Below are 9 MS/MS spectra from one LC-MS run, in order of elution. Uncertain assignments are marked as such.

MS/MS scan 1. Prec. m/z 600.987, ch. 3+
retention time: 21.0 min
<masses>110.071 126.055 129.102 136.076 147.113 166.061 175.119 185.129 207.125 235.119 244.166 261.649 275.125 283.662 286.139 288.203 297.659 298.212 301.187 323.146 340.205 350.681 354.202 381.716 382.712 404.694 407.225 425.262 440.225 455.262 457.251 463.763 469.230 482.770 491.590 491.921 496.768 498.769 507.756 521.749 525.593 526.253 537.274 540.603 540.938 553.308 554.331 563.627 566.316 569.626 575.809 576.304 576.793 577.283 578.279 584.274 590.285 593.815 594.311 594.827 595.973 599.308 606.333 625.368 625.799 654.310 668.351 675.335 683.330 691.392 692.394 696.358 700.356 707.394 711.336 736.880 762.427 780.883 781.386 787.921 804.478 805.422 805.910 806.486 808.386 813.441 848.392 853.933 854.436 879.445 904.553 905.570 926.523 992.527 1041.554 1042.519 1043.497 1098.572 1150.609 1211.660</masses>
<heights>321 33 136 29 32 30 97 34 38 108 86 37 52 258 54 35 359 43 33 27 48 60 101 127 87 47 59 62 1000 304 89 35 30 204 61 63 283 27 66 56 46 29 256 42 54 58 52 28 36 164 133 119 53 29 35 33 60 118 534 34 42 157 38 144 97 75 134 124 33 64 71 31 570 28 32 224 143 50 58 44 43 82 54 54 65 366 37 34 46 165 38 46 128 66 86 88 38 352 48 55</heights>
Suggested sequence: no reliable match

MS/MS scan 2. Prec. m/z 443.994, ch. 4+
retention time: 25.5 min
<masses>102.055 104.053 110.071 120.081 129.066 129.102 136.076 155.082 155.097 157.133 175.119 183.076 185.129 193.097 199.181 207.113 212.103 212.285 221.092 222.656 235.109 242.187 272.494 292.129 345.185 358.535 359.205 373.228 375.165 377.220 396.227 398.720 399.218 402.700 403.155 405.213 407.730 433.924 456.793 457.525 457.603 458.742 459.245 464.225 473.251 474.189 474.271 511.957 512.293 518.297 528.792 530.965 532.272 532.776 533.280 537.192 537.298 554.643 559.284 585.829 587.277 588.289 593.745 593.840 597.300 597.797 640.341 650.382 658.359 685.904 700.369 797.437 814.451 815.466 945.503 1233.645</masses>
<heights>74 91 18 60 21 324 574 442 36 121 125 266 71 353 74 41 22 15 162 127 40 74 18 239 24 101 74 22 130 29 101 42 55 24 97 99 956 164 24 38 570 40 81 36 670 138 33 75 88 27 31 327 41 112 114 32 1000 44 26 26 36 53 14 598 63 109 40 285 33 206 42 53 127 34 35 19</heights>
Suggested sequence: no reliable match

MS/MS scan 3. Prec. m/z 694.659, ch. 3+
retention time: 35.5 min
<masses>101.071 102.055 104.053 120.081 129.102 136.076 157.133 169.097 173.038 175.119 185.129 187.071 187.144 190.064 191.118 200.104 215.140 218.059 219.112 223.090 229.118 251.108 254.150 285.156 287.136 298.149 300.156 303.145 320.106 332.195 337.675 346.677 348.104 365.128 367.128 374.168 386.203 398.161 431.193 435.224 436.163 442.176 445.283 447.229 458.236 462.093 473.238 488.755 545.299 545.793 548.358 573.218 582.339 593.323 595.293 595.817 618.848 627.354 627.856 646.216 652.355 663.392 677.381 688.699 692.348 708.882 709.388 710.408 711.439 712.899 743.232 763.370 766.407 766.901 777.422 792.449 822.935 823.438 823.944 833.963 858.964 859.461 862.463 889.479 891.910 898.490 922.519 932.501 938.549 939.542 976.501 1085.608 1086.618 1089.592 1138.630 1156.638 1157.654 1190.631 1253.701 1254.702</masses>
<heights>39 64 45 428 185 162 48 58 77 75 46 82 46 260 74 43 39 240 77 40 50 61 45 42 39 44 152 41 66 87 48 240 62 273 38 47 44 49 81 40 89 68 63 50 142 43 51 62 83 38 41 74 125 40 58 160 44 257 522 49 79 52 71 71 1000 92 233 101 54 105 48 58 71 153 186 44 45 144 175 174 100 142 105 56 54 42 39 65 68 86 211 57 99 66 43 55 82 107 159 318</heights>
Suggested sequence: no peptide assigned
Part of the spectrum fits: NCFALDYPAFDIKHLGQK (3+), giving b2 218.059, y3 332.195, b3 365.128, b4 436.163, y5 582.339, y9 1085.608, y11 1253.701

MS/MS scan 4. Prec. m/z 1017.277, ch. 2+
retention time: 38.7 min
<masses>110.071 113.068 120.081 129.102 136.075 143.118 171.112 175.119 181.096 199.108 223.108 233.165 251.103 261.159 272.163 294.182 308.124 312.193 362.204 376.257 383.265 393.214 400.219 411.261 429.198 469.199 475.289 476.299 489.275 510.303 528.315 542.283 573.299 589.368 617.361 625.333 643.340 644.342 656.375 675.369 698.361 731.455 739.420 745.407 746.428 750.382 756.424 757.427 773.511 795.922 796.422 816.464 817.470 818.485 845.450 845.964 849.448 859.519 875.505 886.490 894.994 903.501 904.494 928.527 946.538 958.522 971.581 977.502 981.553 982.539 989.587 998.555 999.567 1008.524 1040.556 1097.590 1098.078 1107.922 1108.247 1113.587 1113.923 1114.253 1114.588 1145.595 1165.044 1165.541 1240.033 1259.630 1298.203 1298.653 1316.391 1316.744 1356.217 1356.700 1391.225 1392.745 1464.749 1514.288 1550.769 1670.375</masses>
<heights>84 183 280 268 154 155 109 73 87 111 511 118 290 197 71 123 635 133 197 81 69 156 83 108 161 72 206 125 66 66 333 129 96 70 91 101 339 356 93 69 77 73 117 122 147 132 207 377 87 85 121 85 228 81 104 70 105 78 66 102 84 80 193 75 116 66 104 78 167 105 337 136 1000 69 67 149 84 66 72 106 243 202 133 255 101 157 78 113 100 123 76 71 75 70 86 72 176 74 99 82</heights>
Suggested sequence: unknown
Part of the spectrum fits: SYGITGFPTLVFADAQGRPVHTVVGYANPAQVMQDTKK (4+), giving b2 251.103, b3 308.124, y3 376.257, y6 750.382, y7 849.448, y8 977.502, y10 1145.595, y14 1550.769

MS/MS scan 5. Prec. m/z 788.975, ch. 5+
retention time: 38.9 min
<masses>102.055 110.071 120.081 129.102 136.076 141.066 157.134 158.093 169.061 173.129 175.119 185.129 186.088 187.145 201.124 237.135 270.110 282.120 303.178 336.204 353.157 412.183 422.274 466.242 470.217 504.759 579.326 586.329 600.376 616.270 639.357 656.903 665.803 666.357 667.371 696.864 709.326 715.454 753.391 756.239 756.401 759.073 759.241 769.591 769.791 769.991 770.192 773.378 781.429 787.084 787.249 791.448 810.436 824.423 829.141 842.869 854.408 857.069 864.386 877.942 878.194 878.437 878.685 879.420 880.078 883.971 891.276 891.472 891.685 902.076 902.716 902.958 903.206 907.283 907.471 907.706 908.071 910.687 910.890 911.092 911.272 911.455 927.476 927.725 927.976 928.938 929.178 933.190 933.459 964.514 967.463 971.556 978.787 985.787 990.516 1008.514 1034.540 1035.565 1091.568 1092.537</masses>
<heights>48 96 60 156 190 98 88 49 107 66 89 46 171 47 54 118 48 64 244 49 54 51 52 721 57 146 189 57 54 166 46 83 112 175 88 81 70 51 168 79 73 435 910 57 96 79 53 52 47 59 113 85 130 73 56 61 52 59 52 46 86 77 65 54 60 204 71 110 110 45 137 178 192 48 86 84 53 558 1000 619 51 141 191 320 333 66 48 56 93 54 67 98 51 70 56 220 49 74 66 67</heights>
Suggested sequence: not identified

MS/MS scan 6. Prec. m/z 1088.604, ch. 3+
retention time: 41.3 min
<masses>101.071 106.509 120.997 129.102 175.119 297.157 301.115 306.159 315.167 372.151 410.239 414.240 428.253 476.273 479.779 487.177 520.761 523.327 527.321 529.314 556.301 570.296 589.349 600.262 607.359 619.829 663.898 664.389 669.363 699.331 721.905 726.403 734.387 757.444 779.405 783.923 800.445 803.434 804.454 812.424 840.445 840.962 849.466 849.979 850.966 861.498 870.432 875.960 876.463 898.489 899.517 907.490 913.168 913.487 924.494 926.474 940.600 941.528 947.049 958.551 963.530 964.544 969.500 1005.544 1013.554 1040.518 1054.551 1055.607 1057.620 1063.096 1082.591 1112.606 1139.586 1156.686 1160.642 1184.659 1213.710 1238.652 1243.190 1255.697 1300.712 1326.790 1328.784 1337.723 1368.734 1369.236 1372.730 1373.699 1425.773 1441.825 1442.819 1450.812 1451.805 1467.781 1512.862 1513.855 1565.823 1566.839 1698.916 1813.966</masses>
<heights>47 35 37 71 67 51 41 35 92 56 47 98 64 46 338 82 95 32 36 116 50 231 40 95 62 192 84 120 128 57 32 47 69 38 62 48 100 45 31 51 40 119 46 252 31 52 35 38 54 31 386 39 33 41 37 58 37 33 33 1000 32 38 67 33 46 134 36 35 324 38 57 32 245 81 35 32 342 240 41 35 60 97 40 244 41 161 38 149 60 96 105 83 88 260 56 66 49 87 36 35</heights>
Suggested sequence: VSQVIHDFNVVVIDGGAADLGVVPGSKLAVMR isolated at M+1 (0.90)
Labelled peaks:
  958.551 y9
  1213.710 y12
  479.779 y9++
  1057.620 y10
  1139.586 b10
  1337.723 b12
  1238.652 b11
  570.296 b10++
  619.829 b11++
  1369.236 y27++ M+1
  1040.518 b9
  669.363 b12++
  840.962 y18-NH3++
  529.314 y10++
  1442.819 y14 M+1
  414.240 b4
  1326.790 y13
  1441.825 y14
  520.761 b9++
  315.167 b3
  1451.805 b13 M+1
  1566.839 b14 M+1
  663.898 y13++
  1450.812 b13
  1156.686 y11
  175.119 y1
  1513.855 y15 M+1
  428.253 internal-SQVI
  779.405 b7
  607.359 y12++
  926.474 b8
  1082.591 p-NH3+++
  1512.862 y15
  876.463 b17++ M+1
  861.498 y8
  297.157 b3-H2O
  1565.823 b14
  101.071 immonium Q
  849.466 y18++
  1368.734 y27++
  301.115 internal-DGGA
  840.445 b16++
  589.349 y5
  875.960 b17++
  527.321 b5
  1160.642 y24-NH3++
  306.159 y2
  941.528 y9-NH3
  963.530 y20++
Likely also present: LFDSKNLSRVPDVKVVPDAEDAALLLANVR (3+), giving y9 940.600, y11 1184.659, y12 1255.697, b12 1372.730, y14 1467.781

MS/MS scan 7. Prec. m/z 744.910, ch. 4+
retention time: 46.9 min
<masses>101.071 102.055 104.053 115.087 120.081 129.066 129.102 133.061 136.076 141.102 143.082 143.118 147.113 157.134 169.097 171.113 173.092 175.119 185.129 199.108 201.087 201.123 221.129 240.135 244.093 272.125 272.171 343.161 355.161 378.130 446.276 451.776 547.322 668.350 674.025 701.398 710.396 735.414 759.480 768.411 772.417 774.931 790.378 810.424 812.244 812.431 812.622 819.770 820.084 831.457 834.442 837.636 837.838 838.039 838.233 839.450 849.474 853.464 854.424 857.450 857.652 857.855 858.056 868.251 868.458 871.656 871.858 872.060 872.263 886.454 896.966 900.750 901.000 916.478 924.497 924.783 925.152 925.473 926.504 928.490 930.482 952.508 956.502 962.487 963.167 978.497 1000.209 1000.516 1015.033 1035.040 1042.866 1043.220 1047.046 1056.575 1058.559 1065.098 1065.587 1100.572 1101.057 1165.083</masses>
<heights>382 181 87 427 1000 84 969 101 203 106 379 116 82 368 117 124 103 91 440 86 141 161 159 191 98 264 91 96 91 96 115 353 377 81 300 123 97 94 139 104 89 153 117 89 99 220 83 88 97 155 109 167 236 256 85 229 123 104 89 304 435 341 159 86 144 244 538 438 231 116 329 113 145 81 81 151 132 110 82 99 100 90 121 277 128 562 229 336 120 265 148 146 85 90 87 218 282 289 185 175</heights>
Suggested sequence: no peptide assigned

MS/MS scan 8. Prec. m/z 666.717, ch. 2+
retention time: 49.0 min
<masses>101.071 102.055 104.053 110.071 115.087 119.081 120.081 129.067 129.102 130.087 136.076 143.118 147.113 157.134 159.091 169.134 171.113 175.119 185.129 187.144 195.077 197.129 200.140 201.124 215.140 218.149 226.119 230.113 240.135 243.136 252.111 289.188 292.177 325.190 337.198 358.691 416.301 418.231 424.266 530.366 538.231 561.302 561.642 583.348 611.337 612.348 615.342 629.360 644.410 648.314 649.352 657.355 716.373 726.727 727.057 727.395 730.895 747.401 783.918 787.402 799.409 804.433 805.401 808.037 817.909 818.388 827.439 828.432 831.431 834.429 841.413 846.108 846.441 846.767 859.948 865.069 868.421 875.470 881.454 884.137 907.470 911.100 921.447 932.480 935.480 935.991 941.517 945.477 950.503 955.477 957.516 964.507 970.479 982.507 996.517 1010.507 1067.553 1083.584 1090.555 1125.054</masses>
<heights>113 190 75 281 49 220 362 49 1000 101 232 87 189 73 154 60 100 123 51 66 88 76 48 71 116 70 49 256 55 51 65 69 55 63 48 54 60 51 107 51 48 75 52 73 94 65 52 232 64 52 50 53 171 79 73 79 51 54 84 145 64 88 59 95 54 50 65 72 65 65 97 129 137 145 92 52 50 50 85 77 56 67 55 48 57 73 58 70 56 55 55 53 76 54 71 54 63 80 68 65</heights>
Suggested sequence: no confident match

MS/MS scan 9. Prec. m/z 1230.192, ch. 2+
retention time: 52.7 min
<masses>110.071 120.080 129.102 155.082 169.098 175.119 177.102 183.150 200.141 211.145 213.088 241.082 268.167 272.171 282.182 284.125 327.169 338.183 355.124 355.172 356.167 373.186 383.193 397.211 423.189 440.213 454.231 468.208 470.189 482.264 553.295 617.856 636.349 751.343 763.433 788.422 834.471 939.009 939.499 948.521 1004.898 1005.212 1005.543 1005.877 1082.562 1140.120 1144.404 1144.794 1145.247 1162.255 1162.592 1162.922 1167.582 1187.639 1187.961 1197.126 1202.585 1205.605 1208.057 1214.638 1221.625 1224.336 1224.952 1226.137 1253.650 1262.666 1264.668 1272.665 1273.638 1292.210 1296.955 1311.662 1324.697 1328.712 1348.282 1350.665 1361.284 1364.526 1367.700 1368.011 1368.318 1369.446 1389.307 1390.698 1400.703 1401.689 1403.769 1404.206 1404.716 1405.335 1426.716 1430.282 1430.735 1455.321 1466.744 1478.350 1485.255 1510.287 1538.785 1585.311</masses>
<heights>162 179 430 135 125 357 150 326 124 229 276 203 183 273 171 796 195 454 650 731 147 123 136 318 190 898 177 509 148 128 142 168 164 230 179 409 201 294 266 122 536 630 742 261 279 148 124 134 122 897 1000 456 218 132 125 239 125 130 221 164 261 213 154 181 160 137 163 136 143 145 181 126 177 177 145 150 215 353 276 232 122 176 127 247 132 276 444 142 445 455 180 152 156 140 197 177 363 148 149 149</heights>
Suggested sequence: not identified

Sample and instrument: The material is from Akkermansia muciniphila ATCC BAA-835. The sample: strain: MucT (ATCC BAA-835); material: cells; medium: basal medium; treatment: vehicle control; time: 21 h. Cleaved with trypsin. Fragment spectra were generated by HCD and measured on Orbitrap Exploris 480.